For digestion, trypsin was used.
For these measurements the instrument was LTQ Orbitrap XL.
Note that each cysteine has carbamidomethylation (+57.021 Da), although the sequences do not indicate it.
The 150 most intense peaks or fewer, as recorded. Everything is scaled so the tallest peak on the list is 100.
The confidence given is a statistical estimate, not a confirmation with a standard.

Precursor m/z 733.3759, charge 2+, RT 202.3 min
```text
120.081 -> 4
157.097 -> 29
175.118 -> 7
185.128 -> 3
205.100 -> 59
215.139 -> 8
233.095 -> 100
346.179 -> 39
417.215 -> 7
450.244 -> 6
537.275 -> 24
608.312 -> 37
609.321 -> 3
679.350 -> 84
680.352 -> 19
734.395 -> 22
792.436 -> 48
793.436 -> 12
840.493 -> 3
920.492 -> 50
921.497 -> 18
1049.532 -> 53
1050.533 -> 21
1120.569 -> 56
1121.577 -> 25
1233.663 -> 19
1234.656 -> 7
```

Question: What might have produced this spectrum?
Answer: TMLAEQLAASFGAR (confidence 0.99)

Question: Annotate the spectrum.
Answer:
120.081  F immonium
175.118  y1
185.128  int. LA
205.100  a2
233.095  b2
346.179  b3
417.215  b4
450.244  y4
537.275  y5
608.312  y6
679.350  y7
680.352  y7 13C
792.436  y8
793.436  y8 13C
920.492  y9
921.497  y9 13C
1049.532  y10
1050.533  y10 13C
1120.569  y11
1121.577  y11 13C
1233.663  y12
1234.656  y12 13C

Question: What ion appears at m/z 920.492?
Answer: At m/z 920.492: y9, corresponding to the last 9 residues (QLAASFGAR), charge 1+.

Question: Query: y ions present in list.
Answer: y1, y4, y5, y6, y7, y8, y9, y10, y11 and y12.

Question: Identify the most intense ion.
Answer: Peak m/z 233.095 -> b2: the first 2 residues (TM), charge 1+.